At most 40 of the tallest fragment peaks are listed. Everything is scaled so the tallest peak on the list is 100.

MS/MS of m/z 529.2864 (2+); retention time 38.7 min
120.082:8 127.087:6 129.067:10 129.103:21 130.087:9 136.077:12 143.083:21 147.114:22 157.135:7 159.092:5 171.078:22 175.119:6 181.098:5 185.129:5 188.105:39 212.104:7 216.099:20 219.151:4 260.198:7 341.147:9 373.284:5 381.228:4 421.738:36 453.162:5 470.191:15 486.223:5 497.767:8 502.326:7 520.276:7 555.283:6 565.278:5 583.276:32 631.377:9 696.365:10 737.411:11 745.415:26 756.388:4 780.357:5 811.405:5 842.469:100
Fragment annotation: 147.114 is y1 +K; 260.198 is y2 +I; 373.284 is y3 +L; 502.326 is y4 +E; 631.377 is y5 +E; 745.415 is y6 +N; 842.469 is y7 +P; 421.738 is y7++; 216.099 is b2 +NT; 129.103 is y1-H2O; 130.087 is y1-NH3; 780.357 is b7-H2O; 188.105 is a2; 520.276 is precursor-H2O++; 212.104 is PN internal; 341.147 is PNE internal; 470.191 is PNEE internal; 486.223 is NEEL internal; 583.276 is PNEEL internal; 696.365 is PNEELI internal
Peptide call: NTPNEELIK
Posterior probability: 99%
Modifications: none
Matched intensity: 71%
Bonds covered: 7 of 8
Residues whose order the peaks leave open: N1-T2

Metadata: Proteolysis was carried out with trypsin. The peptide ions were fragmented by HCD; the mass spectrometer was Orbitrap Fusion Lumos.